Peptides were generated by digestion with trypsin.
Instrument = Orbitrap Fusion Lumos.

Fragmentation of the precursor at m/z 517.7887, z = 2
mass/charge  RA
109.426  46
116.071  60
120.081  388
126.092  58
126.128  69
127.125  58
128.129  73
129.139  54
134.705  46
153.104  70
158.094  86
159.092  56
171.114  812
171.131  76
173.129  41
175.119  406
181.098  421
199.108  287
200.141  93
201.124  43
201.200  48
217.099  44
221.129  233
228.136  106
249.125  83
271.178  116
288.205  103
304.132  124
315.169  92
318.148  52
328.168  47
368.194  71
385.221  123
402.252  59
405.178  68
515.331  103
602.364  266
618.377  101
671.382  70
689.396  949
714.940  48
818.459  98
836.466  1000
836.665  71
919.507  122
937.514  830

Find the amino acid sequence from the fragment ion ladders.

The neutral mass is 1033.563 Da for the 2+ precursor at m/z 517.7887.

Take water plus a proton (19.018) as the start and read the y series from the C-terminus:
y1 175.119: +156.101 = R
y2 288.205: +113.086 = L/I
y4 515.331: +227.126 = possibly A + R, or L/I + N, or Q + V
y5 602.364: +87.033 = S
y6 689.396: +87.032 = S
y7 836.466: +147.070 = F
y8 937.514: +101.048 = T
Step from the final y ion to the whole peptide (MH+): 97.06 = P

Combined: PTFSS{227.126}LR. These steps give only the mass of each gap. Each L may be isoleucine.

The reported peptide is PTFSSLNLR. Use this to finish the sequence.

- LN: calculated 227.127, observed 227.126
Total: 1033.556 Da calculated, 1033.563 Da from the precursor.

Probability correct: 99%
Assigned peaks: 120.08 = imm. F | 158.09 = y1-NH3+ | 171.11 = a2+ | 173.13 = internal SL-CO | 175.12 = y1+ | 181.10 = b2-H2O+ | 199.11 = b2+ | 200.14 = internal LN-CO | 201.12 = internal SL | 221.13 = internal TF-CO | 228.14 = internal LN | 249.13 = internal TF | 271.18 = y2-NH3+ | 288.21 = y2+ | 315.17 = internal SLN | 328.17 = b3-H2O+ | 385.22 = y3-NH3+ | 515.33 = y4+ | 602.36 = y5+ | 671.38 = y6-H2O+ | 689.40 = y6+ | 818.46 = y7-H2O+ | 836.47 = y7+ | 919.51 = y8-H2O+ | 937.51 = y8+